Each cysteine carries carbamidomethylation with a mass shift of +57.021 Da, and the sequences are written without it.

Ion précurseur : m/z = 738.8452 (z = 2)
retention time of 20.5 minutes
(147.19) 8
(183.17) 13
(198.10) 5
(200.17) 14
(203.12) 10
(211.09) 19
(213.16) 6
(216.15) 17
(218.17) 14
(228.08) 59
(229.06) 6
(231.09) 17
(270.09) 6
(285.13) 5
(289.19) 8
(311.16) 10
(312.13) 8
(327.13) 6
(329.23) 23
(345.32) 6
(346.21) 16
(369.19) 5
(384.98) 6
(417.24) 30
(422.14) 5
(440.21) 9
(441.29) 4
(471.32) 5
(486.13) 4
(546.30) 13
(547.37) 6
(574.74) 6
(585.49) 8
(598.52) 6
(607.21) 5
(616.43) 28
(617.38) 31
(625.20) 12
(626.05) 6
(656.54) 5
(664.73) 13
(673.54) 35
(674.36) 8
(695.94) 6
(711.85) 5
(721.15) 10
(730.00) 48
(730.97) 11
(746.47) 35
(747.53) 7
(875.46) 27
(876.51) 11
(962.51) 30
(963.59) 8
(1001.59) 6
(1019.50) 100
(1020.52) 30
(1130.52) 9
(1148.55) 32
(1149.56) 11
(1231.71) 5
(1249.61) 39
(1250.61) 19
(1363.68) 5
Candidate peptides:
1. INTEGSEEAEAGAAK (confidence 0.99)
Mods: none; Formula: C59H97N17O27; Calculated mass: 1475.6740 Da; Bonds covered: 14 of 14; Protein's organism: Methylorubrum extorquens; Neutral mass: 1475.676 Da
Assignments: {"1019.50": "y11", "228.08": "b2", "730.00": "precursor-H2O^2+", "1249.61": "y13", "746.47": "y8", "673.54": "y14-H2O^2+", "1148.55": "y12", "617.38": "y7", "417.24": "y5", "1020.52": "y11 isotope", "962.51": "y10", "616.43": "y13-H2O^2+", "875.46": "y9", "329.23": "b3", "1250.61": "y13 isotope", "211.09": "b2-NH3", "346.21": "y4", "218.17": "y2", "200.17": "a2 or y2-H2O", "546.30": "y6", "625.20": "y13^2+", "876.51": "y9 isotope", "1149.56": "y12 isotope", "311.16": "b3-H2O", "1130.52": "y12-H2O", "440.21": "b4-H2O", "147.19": "y1", "963.59": "y10 isotope", "289.19": "y3", "747.53": "y8 isotope", "574.74": "y12^2+", "547.37": "y6 isotope", "1001.59": "y11-H2O", "1363.68": "y14"}

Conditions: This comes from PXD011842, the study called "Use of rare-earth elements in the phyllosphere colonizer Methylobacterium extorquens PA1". The sample was sourced from Methylorubrum extorquens PA1. Cells lysed in 8 M urea by sonication, reduced with TCEP, alkylated with iodoacetamide, trypsin-digested, C18-desalted; nanoLC on a 50 cm EASY-Spray C18 column, Orbitrap Fusion DDA top-speed with HCD and ion-trap MS2. Experimental condition: strain: PA1; material: bacterial cells; setting: in planta (Arabidopsis thaliana phyllosphere). Peptides were generated by digestion with trypsin. Spectra were acquired by HCD fragmentation; the instrument was Orbitrap Fusion. The fragment scans are low resolution (about ±0.5 m/z).